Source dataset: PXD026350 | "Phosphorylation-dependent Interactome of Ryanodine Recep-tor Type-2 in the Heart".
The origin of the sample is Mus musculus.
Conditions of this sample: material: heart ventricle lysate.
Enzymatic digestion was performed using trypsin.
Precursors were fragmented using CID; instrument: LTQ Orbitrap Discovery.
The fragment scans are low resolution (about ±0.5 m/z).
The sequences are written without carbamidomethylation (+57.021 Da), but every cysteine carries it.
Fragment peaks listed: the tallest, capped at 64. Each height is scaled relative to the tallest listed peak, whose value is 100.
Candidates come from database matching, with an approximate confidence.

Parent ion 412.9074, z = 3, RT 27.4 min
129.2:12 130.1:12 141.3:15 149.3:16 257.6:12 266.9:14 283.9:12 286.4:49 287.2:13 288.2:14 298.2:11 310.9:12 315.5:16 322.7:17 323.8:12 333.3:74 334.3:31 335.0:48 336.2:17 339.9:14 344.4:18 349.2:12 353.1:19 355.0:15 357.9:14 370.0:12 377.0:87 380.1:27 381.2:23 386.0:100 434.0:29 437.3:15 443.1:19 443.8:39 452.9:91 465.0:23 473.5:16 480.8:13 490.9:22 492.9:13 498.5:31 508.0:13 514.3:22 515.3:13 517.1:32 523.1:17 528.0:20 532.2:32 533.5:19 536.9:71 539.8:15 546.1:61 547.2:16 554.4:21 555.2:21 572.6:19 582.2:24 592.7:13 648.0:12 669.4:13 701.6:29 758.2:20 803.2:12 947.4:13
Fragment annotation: no ion series assigned
Top hit: no reliable match